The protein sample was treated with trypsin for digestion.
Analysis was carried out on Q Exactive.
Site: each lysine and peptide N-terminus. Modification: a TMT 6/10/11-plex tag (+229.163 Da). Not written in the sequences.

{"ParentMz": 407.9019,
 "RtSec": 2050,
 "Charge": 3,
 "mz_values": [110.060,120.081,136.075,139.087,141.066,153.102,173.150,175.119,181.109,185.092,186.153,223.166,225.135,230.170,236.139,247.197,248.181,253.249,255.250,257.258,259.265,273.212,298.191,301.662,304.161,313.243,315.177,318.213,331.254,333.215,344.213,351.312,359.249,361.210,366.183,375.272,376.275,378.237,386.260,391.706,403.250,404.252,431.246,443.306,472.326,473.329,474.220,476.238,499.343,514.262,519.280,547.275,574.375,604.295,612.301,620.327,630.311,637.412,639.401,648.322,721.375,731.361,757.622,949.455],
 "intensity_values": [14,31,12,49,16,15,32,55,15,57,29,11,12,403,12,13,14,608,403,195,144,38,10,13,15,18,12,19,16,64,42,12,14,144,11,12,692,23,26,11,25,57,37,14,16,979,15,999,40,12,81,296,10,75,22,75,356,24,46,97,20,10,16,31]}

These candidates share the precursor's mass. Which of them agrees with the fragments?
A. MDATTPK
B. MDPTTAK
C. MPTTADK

It is A, MDATTPK.

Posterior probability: 99%
Assigned peaks: b2 (476.238), y2 (473.329), y1 (376.275), cleaved tag (230.170), b4-H2O (630.311), b3 (547.275), b1 (361.210), b4 (648.322), a3 (519.280), a4 (620.327), a1 (333.215), y6²⁺ (431.246), y1-NH3 (359.249), y3 (574.375), b5-H2O (731.361)